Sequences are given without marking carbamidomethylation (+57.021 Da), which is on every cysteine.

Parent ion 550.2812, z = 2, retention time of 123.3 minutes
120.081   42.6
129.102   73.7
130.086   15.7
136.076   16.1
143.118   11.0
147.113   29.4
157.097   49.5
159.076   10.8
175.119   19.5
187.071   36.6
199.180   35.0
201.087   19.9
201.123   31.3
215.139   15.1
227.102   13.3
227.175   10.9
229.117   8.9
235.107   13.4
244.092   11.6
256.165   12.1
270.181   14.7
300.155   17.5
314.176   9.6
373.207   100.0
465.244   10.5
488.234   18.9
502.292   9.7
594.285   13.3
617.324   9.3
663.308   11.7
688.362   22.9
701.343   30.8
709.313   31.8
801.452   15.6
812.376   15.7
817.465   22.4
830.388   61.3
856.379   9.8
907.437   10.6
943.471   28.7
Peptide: [Carbamyl]-LIENVDPEK, probability 99%
Mods: carbamylation on the N-terminus | Chemical formula: C47H78N12O18 | Calculated mass: 1098.5557 Da | Error: -7.1 ppm | Bond coverage: 6 of 8 | Protein's organism: Homo sapiens
Peaks accounted for: {"y_3": 373.207, "a_1": 129.102, "y_7": 830.388, "b_1": 157.097, "y_6": 701.343, "y_1": 147.113, "y_8": 943.471, "y_4": 488.234, "y_1-NH3": 130.086, "y_7-H2O": 812.376, "b_2": 270.181, "int. PE": 227.102, "int. EN": 244.092}

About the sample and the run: This sample is of Homo sapiens origin. Conditions of this sample: run type: fraction series; strain: HEK293; material: cells; dose: 250 µg peptide; fraction: 01. Enzyme used for proteolysis: trypsin. The method of fragmentation was HCD.